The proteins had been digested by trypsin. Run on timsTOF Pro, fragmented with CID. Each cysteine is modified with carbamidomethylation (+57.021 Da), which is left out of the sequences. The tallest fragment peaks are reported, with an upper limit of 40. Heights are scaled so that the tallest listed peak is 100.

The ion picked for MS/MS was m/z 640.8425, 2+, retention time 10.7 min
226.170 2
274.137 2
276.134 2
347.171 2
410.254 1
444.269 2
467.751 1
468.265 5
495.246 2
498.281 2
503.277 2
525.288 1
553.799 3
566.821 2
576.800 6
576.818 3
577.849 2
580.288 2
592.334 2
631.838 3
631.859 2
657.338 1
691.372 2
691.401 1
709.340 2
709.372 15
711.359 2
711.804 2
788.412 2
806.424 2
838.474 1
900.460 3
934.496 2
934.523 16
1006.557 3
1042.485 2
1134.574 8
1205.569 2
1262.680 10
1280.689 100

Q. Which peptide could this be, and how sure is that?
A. GAFAPKPSSGPHK
Estimated probability: 98%

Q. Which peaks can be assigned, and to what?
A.
ion	m/z
y5+	525.288
y7+	709.372
y9+	934.523
y9++	467.751
y10++	503.277
y11++	576.818
b3+	276.134
b4+	347.171
b10+	900.460
b12+	1134.574
p-H2O++	631.838

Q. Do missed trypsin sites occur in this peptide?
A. It has none.

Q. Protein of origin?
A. Small ribosomal subunit protein eS4z (RPS4A, Q93VH9), residues 25 to 37 (other genes whose proteins hold it: 9).

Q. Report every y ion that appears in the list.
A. y5, y7, y9, y10 and y11.